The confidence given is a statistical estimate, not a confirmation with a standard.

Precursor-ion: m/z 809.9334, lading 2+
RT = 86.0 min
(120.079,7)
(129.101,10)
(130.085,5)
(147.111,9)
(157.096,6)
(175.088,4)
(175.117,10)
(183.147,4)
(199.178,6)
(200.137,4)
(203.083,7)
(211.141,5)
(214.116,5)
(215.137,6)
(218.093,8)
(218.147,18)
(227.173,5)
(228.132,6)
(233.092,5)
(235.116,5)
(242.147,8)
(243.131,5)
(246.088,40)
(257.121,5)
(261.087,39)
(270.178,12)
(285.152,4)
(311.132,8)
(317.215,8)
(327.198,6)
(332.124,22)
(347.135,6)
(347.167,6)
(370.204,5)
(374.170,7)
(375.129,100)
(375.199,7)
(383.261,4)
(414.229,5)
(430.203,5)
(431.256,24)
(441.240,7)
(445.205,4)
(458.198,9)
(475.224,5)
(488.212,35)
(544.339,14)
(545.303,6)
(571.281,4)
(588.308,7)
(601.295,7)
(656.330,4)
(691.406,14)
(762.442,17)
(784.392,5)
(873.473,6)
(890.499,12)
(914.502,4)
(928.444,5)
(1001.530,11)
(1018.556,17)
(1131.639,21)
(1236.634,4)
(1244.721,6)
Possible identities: {"[+43.0058]-AMEIIQQAFINVAK": "99%"}
PTMs: carbamylation on the N-terminus
Formula: C72H119N19O21S
Monoisotopic mass: 1617.8549 Da
Cleavages seen: 12 of 13
From protein: Interferon-induced GTP-binding protein Mx2 (MX2, P20592)
Observed mass: 1617.852 Da
Order not shown by the fragments: A1-M2
Assigned peaks: b3 375.129; b2 246.088; internal-ME 261.087; b4 488.212; y4 431.256; y10 1131.639; y2 218.147; y7 762.442; y9 1018.556; y5 544.339; y6 691.406; y8 890.499; y9-NH3 1001.530; y1-H2O 129.101; y1 147.111; internal-IQ 242.147; a2 218.093; y3 317.215; internal-FIN 375.199; internal-MEI 374.170; b5 601.295; immonium F 120.079; internal-IQQA 441.240; y8-NH3 873.473; internal-IN 228.132; internal-INV 327.198; internal-EI-CO 215.137; a3 347.135; internal-QAF 347.167; internal-II-CO 199.178; y11 1244.721; internal-IQQ 370.204; internal-NV 214.116; internal-ME-CO 233.092; internal-QQ 257.121; b8 928.444; internal-EI 243.131; internal-II 227.173; y4-NH3 414.229; y1-NH3 130.085; internal-QQAF 475.224; internal-NVA 285.152; y2-H2O 200.137

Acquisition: The sample originates from Homo sapiens. Conditions of this sample: clinical group: histologically normal; time: adult; material: monocytes; extract: basic reversed-phase peptide fractionation; method: basic reversed-phase fractionation, LTQ Orbitrap Elite; fraction: 06. The protease here was trypsin. Fragmentation | HCD.